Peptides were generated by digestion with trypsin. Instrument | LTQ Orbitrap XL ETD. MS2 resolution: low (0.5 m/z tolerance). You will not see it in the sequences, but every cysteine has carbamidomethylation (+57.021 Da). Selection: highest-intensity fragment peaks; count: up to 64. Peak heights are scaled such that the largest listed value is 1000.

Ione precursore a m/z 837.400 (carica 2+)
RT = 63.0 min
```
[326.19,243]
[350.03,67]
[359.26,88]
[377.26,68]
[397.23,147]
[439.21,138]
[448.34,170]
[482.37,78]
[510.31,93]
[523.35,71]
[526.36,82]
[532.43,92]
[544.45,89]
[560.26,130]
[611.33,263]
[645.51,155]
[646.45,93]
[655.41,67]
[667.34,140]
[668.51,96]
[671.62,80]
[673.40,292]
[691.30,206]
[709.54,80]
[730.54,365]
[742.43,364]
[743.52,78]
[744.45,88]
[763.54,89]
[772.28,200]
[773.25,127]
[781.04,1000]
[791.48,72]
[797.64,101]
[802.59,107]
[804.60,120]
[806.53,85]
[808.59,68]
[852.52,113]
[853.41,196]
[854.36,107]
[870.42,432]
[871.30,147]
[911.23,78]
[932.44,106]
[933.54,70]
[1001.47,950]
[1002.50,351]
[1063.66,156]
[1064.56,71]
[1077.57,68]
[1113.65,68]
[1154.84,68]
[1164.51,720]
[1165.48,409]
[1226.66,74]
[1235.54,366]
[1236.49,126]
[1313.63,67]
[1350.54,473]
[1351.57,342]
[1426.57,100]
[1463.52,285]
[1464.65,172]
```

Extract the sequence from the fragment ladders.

A precursor at m/z 837.400 with charge 2+ means a neutral mass of 1672.785 Da.

y series (read from the C-terminus; start 19.018, water plus a proton):
y? 377.26: +358.24 = a gap that this step does not resolve
y? 448.34: +71.08 = A
y? 611.33: +162.99 = Y
y? 742.43: +131.10 = M
y? 870.42: +127.99 = K/Q
y? 1001.47: +131.05 = M
y? 1164.51: +163.04 = Y
y? 1235.54: +71.03 = A
y? 1350.54: +115.00 = D
Taking the last y ion from MH+ leaves 323.25 = a gap consistent with C(+57.02) + Y, or H + W

b series read N-terminus first; origin at a proton (1.007):
b? 439.21: +438.20 = a gap that this step does not resolve
b? 510.31: +71.10 = A
b? 673.40: +163.09 = Y
b? 932.44: +259.04 = a gap consistent with C(+57.02) + V, or K/Q + M
b? 1063.66: +131.22 = M
b? 1226.66: +163.00 = Y
b? 1426.57: +199.91 = a gap consistent with A + E, or L/I + S, or T + V
Subtract the last b ion from the whole peptide (MH+, less water): 229.21 = a gap consistent with D + N, or K/Q + T

Given the precursor mass, the b ion at 1426.57 and the y ion at 377.26 break bonds that are 129.03 apart: E

That gives [323.25]DAYM(K/Q)MYAE[229.21]; these steps do not settle the rest.

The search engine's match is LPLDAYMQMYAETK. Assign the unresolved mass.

LPL accounts for the 323.25 gap (calc. 323.221).
TK accounts for the 229.21 gap (calc. 229.143).
Peptide mass: 1672.784 Da (calculated).

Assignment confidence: 99%
Fragment annotation: 781.04 y13 2+; 1001.47 y8; 1164.51 y9; 1350.54 y11; 870.42 y7; 1165.48 y9 13C; 1235.54 y10; 742.43 y6; 1002.50 y8 13C; 1351.57 y11 13C; 673.40 b6; 611.33 y5; 853.41 y7-NH3; 448.34 y4; 1063.66 b9; 871.30 y7 13C; 439.21 b4; 1236.49 y10 13C; 854.36 y7-NH3 13C; 932.44 b8; 1426.57 b12; 510.31 b5; 359.26 y3-H2O; 743.52 y6 13C; 482.37 a5; 1226.66 b10; 1064.56 b9 13C; 933.54 b8 13C; 377.26 y3; 655.41 b6-H2O